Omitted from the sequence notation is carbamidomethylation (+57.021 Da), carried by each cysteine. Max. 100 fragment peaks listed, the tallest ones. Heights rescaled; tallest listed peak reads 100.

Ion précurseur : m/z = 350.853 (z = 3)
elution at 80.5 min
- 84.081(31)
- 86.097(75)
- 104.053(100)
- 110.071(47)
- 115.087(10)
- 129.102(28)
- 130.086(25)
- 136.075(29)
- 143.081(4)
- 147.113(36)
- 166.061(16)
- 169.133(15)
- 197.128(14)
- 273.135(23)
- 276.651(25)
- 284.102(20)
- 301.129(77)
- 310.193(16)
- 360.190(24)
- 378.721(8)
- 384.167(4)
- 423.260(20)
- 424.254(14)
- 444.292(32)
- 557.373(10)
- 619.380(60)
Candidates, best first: {"MYHPVYLK": 0.99}
Bond coverage: 4 of 7
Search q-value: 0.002
Protein: Adenosylmethionine-8-amino-7-oxononanoate aminotransferase (bioA, Q88D44)
Residues: 232-239
Taxon: Pseudomonas putida
Precursor neutral mass: 1049.537 Da
Fragment annotation: {"147.113": "y1", "423.260": "y3", "619.380": "y5", "310.193": "y5²⁺", "378.721": "y6²⁺", "129.102": "y1-H2O", "130.086": "y1-NH3", "169.133": "int(PV-CO)", "197.128": "int(PV)", "273.135": "int(YH-CO)", "301.129": "int(YH)", "360.190": "int(PVY)", "84.081": "imm(K-NH3)", "86.097": "imm(L/I)", "104.053": "imm(M)", "110.071": "imm(H)", "136.075": "imm(Y)"}

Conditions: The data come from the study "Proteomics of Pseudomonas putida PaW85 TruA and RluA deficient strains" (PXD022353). The sample analysed here came from Pseudomonas putida KT2440. Conditions of this sample: strain: PaW85 (KT2440 isogenic); material: whole cells; genotype: wild type; medium: M9 glucose + casamino acids; time: mid-log phase. Cleavage enzyme: trypsin. Data acquired on LTQ Orbitrap XL.